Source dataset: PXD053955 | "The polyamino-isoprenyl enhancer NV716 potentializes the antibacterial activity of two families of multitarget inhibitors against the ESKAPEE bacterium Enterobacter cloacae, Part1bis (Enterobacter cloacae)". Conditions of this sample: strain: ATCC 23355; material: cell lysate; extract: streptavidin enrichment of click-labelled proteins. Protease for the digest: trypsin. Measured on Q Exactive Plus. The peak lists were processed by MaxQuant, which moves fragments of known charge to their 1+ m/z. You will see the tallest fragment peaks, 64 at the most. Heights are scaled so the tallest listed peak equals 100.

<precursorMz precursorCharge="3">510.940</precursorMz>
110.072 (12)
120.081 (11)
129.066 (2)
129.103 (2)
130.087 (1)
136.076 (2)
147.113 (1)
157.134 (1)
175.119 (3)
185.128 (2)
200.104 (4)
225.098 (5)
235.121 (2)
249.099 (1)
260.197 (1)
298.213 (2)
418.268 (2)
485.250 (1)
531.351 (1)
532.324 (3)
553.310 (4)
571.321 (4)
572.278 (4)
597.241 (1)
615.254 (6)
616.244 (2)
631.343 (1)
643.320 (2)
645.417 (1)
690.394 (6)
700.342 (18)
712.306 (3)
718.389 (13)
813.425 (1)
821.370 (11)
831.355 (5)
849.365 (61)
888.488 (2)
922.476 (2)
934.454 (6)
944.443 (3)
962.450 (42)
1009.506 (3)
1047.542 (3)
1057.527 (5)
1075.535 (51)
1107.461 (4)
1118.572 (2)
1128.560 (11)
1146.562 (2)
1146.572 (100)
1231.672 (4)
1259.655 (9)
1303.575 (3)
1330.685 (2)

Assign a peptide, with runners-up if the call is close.
RDIVSFLGASYFR (99%)

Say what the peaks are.
120.081 = imm(F); 136.076 = imm(Y); 175.119 = y1; 485.250 = y3; 553.310 = b5-H2O; 571.321 = b5; 572.278 = y4; 643.320 = y5; 690.394 = a6; 700.342 = y6; 718.389 = b6; 813.425 = y7; 888.488 = b8

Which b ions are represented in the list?
b5, b6 and b8.